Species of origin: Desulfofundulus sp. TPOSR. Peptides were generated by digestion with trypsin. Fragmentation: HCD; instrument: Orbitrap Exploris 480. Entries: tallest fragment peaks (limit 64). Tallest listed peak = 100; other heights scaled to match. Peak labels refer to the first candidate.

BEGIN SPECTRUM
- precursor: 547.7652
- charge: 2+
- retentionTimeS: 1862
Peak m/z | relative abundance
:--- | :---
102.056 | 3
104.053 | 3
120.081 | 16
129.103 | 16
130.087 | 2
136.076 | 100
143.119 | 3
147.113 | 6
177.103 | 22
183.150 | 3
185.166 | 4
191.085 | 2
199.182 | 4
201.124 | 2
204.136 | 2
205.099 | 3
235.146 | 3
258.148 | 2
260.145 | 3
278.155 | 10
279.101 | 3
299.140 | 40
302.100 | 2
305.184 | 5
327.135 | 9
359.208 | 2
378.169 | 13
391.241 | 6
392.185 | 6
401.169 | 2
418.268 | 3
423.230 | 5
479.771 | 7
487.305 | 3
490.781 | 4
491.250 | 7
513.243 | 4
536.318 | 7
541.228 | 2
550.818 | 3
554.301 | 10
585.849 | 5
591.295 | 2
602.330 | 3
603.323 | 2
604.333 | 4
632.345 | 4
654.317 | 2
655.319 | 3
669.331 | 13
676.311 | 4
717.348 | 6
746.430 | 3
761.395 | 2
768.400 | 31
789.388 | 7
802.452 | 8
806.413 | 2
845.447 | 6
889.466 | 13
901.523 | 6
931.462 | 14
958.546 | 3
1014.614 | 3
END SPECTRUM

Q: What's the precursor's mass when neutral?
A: The value is 1093.516 Da, the product of (m/z − 1.00728) and 2.

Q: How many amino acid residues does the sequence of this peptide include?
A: The peptide has 8 residues.

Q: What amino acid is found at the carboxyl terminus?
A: K (lysine).

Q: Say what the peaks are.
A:
104.053: immonium M
129.103: y1-18
130.087: y1-17
136.076: immonium Y
147.113: y1
260.145: y2-18
278.155: y2
279.101: int(DY)
299.140: a2
327.135: b2
378.169: int(YVD)
391.241: y3
392.185: int(DYL)
491.250: int(VDYL)
541.228: b4
554.301: y4
669.331: y5
768.400: y6
931.462: y7

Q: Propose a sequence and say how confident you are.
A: YYVDYLMK (highly likely)
Probably mixed in: RPDGSYIKFDENAAVIIKDDKSPR (5+), giving y3 359.208, b5 513.243, y5 602.330, b6 676.311, b7 789.388, y7 845.447